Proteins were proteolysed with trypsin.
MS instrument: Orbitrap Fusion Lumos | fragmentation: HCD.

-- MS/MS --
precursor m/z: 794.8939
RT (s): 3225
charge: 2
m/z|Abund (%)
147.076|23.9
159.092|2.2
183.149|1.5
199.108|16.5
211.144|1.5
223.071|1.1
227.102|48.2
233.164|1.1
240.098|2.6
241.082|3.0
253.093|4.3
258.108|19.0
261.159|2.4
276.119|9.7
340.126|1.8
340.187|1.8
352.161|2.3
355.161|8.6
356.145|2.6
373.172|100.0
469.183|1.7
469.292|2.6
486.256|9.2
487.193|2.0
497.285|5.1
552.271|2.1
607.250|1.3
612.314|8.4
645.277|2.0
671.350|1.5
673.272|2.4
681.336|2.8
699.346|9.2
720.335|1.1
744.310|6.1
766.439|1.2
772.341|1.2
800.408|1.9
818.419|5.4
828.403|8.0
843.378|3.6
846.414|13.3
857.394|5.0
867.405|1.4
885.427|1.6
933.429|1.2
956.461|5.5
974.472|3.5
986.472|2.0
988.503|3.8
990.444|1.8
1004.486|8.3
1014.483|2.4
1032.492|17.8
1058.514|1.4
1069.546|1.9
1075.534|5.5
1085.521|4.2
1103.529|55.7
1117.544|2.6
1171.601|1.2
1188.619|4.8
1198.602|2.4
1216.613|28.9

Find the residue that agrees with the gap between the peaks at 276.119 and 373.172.
Observed difference: 97.053. Matching residue: proline (P). Residue mass: 97.053.

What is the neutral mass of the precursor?
By the relation M = (m/z − 1.00728) × 2, M is 1587.773 Da.

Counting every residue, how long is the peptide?
Number of residues: 13.

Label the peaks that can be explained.
147.076 -> y_1; 276.119 -> y_2; 373.172 -> y_3; 486.256 -> y_4; 261.159 -> b_2; 497.285 -> b_4; 612.314 -> b_5; 699.346 -> b_6; 846.414 -> b_7; 1032.492 -> b_8; 1103.529 -> b_9; 552.271 -> b_9 2+; 1216.613 -> b_10; 258.108 -> y_2-H2O; 355.161 -> y_3-H2O; 356.145 -> y_3-NH3; 681.336 -> b_6-H2O; 828.403 -> b_7-H2O; 1014.483 -> b_8-H2O; 1085.521 -> b_9-H2O; 1198.602 -> b_10-H2O; 233.164 -> a_2; 469.292 -> a_4; 671.350 -> a_6; 818.419 -> a_7; 1075.534 -> a_9; 1188.619 -> a_10; 183.149 -> int LP-CO; 199.108 -> int PE-CO; 211.144 -> int LP; 227.102 -> int PE; 253.093 -> int HD; 340.126 -> int HDS; 340.187 -> int LPE; 352.161 -> int VHD; 487.193 -> int HDSF; 159.092 -> imm(W)

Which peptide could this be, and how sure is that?
FLVHDSFWALPEQ (confidence 99%)

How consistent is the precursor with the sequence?
A theoretical m/z of 794.8934 puts the error at +0.7 ppm.

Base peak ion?
For m/z 373.172, the assignment is y_3: the last 3 residues (PEQ), charge 1+.

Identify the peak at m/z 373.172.
The ion at m/z 373.172 is y_3, corresponding to the last 3 residues (PEQ), charge 1+.